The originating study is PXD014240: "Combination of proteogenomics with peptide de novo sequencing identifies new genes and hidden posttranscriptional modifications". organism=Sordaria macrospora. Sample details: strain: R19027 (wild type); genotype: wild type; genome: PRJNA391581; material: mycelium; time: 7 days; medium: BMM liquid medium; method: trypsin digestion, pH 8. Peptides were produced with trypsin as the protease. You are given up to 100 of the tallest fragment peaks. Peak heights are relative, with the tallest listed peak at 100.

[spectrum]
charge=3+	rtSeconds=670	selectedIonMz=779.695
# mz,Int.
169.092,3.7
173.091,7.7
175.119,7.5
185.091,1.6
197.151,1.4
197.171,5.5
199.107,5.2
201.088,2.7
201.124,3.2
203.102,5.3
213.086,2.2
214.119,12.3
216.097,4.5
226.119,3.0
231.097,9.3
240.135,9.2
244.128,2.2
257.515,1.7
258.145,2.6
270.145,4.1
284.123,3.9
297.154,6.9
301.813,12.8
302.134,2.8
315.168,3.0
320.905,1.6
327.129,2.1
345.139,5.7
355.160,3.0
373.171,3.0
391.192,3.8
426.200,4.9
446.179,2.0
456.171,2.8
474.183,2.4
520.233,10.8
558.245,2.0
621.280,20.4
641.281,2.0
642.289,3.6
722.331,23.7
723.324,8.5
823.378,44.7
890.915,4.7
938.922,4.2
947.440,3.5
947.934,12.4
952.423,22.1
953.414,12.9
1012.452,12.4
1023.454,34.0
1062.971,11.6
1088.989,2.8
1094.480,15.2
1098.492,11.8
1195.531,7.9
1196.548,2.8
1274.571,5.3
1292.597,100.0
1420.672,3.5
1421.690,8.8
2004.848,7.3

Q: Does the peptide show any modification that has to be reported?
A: No reportable modification.

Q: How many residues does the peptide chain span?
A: It contains 22 residues.

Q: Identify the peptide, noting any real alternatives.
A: AAATENTEEKPTAAETTTESER (very strong)

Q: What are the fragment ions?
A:
AT internal	173.091
y1	175.119
TT-18 internal	185.091
PT internal	199.107
AE internal	201.088
TT internal	203.102
TE-18 internal	213.086
b3	214.119
NT internal	216.097
AAT-18 internal	226.119
TE internal	231.097
EK-18 internal	240.135
AAT internal	244.128
EK internal	258.145
PTA internal	270.145
ATE-18 internal	284.123
b4-18	297.154
ATE internal	302.134
b4	315.168
TEN-18 internal	327.129
TEN internal	345.139
AATE internal	373.171
y3	391.192
b5-18	426.200
ENTE internal	474.183
y4	520.233
b6	558.245
y5	621.280
b7-18	641.281
y6	722.331
y7	823.378
y17-17^2	938.922
y17^2	947.440
y8	952.423
y9	1023.454
y20-18^2	1088.989
y10	1094.480
y11	1195.531
y12-18	1274.571
y12	1292.597
y13	1420.672

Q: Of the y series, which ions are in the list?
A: y1, y3, y4, y5, y6, y7, y8, y9, y10, y11, y12, y13 and y17.

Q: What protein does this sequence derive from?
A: SAP domain-containing protein (SMACR_12594, A0A8S8ZLL0), residues 76 to 97.

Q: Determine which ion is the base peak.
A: The identity of the m/z 1292.597 peak is y12: the last 12 residues (PTAAETTTESER), charge 1+.